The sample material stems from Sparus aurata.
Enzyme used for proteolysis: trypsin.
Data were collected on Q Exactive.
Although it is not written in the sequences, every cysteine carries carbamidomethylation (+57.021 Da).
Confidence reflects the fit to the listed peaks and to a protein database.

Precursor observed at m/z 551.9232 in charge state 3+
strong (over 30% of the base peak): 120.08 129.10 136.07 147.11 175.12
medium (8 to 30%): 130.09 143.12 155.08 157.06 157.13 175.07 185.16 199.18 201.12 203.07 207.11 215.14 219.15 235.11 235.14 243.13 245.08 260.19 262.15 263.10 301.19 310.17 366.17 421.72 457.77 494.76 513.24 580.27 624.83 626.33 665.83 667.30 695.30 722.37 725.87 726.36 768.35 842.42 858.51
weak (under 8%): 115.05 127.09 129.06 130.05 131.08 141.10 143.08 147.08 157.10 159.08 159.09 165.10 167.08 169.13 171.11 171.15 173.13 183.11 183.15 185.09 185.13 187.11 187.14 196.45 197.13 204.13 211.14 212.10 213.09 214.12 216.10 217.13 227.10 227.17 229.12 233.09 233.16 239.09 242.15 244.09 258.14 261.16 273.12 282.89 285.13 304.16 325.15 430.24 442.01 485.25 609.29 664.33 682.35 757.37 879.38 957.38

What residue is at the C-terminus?
Lysine, K.

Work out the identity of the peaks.
F immonium 120.08
y1-18 129.10
y1-17 130.09
Y immonium 136.07
y2-17^2+ 147.08
y1 147.11
a2 201.12
b2 229.12
y2 310.17
y5-18^2+ 325.15
b3 366.17
a4 485.25
b4 513.24
b5 626.33
y5 667.30
b6 757.37
y6 768.35
y7-18 879.38

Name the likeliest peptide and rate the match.
1) DLHFLMETNNEYK: almost certain, 99%

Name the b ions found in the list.
b2, b3, b4, b5 and b6.

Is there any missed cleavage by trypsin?
No site was missed.

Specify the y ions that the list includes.
y1, y2, y5 and y6.